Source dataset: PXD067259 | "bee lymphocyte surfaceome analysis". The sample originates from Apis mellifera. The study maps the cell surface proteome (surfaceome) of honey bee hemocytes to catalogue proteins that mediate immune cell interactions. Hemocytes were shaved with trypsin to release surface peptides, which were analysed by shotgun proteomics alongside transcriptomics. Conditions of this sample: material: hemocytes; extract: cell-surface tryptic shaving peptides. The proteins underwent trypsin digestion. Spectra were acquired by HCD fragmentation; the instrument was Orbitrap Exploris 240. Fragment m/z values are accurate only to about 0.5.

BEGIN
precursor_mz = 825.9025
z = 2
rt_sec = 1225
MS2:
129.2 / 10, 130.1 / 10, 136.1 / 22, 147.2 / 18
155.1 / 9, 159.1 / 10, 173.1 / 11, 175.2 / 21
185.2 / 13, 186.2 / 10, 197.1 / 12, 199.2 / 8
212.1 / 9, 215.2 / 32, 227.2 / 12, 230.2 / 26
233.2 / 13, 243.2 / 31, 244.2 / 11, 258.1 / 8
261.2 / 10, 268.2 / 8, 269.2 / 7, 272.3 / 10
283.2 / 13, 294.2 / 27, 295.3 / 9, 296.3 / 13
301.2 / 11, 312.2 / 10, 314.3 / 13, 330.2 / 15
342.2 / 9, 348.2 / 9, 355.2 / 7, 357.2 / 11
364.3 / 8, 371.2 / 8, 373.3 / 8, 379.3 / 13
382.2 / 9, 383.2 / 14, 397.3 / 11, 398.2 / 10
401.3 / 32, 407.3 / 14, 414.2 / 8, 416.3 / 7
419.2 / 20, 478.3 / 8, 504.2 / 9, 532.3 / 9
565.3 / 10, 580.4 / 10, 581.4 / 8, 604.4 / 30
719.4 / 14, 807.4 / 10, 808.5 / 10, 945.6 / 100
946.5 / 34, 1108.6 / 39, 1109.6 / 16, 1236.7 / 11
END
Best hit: ELATQYPEDTSLQR
How sure: 99%
Modified residues: none; Chemical formula: C70H111N19O27; Precursor mass error: +0.5 ppm; Matched intensity: 41%; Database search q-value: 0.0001; Source protein: Microtubule-actin cross-linking factor 1 isoform X1 (LOC408779, A0A7M7MKD6); Organism: Apis mellifera; Neutral mass: 1649.790 Da; Stretches of unproven order: E1-L2, P7-E8, T10-S11, L12-Q13
Peak labels: 136.1: imm. Y; 175.2: y1; 215.2: a2; 243.2: b2; 296.3: b3-H2O; 314.3: b3; 397.3: b4-H2O; 416.3: y3; 604.4: y5; 719.4: y6; 945.6: y8; 946.5: y8 isotope; 1108.6: y9; 1109.6: y9 isotope; 1236.7: y10